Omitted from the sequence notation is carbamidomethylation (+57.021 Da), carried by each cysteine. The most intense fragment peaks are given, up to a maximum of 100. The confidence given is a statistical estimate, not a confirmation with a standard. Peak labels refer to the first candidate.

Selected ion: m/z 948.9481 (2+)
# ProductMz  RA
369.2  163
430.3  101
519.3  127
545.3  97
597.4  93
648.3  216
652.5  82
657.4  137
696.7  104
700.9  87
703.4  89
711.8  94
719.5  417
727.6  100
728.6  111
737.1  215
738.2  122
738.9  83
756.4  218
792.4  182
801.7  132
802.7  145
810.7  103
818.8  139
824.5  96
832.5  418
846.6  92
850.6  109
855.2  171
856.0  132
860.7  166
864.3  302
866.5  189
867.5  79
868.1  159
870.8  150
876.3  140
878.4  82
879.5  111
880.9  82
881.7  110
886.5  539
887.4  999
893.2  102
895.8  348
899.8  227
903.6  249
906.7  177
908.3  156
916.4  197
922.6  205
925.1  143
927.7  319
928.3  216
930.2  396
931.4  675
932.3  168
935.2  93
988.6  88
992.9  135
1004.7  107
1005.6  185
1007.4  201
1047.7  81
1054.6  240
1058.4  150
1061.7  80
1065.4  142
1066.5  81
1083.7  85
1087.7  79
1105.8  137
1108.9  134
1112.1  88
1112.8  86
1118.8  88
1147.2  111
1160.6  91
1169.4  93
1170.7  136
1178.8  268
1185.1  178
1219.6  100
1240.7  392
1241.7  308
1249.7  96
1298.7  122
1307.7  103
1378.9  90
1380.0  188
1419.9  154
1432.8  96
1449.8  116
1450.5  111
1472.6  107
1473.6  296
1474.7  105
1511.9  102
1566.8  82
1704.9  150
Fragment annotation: 430.3 = b4-H2O | 545.3 = y5 | 648.3 = b6 | 719.5 = y7 | 832.5 = b8 | 886.5 = b9-NH3 | 903.6 = b9 | 1004.7 = b10 | 1047.7 = y11-H2O | 1160.6 = b12-H2O | 1178.8 = b12 | 1249.7 = y13 | 1432.8 = y15-NH3 or b15-NH3 | 1449.8 = y15 or b15
Proposed peptide: EFGNSLPSATSSSSPPGFK
How sure: 0.90
Elemental formula: C83H125N21O30
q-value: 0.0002
Measured neutral mass: 1895.882 Da
Order not shown by the fragments: E1-L6, P7-S8, P15-K19

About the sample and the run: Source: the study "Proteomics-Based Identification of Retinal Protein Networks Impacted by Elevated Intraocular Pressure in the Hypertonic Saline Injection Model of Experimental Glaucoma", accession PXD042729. Species: Rattus norvegicus. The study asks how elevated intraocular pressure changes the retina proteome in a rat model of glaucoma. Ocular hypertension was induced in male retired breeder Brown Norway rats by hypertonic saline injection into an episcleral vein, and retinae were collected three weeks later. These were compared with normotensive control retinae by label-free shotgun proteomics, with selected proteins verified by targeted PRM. Recorded for this sample: strain: Brown Norway; material: retina; health: ocular hypertension; treatment: hypertonic saline episcleral vein injection; time: 3 weeks after ocular hypertension. The enzyme used for digestion was trypsin. The spectra were recorded on LTQ Orbitrap Velos. Fragment tolerance: 0.5 m/z.